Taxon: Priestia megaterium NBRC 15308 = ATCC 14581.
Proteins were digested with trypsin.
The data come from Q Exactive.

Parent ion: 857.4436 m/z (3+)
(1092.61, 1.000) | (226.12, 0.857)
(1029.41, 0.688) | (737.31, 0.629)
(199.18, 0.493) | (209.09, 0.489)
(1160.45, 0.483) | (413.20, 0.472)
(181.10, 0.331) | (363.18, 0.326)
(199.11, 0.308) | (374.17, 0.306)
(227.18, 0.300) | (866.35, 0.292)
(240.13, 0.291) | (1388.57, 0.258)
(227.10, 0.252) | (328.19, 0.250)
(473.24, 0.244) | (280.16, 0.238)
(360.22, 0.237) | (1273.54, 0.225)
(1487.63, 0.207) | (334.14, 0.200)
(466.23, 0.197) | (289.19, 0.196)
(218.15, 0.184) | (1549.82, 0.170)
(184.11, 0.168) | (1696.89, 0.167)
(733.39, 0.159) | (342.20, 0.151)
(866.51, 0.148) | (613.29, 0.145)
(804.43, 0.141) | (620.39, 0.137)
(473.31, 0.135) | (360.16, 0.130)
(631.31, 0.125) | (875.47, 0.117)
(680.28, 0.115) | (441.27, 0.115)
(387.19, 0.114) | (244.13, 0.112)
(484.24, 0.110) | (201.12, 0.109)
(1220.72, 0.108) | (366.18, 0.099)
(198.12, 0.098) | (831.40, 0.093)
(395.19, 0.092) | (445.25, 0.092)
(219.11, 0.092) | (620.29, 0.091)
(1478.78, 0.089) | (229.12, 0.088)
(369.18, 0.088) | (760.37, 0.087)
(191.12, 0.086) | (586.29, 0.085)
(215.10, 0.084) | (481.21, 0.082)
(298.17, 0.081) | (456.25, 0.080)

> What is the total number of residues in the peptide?
The peptide is 23 residues long.

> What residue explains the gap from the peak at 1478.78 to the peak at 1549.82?
The spacing comes out at 71.04. That corresponds to alanine (A), residue mass 71.04.

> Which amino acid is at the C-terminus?
Lysine, written K.

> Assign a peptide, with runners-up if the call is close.
DKPTVDAFFAEEKPEFVFLAAAK (99%)

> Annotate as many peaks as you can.
y2+ at 218.15; y3+ at 289.19; y4+ at 360.22; y5+ at 473.31; y8+ at 866.51; y10+ at 1092.61; y13+ at 1478.78; y14+ at 1549.82; y15+ at 1696.89; b2+ at 244.13; y2-NH3+ at 201.12; b2-H2O+ at 226.12; b2-NH3+ at 227.10; int PTV-H2O at 280.16; int PTV at 298.17; int DAF at 334.14; int AFF at 366.18; int EEK-H2O at 369.18; int PEF at 374.17; int EEK at 387.19; int PTVD at 413.20; int PEFV at 473.24; int DAFF at 481.21; int EEKP at 484.24; int PTVDAF at 631.31; int PEFVFL at 733.39
Likely co-fragmented peptide: LIVDLMYEGGMEGMR (2+), giving b2+ at 227.18; y3+ at 363.18; b4+ at 441.27; y6+ at 680.28; y7+ at 737.31; y8+ at 866.35; y9+ at 1029.41; y10+ at 1160.45; y11+ at 1273.54; y12+ at 1388.57; y13+ at 1487.63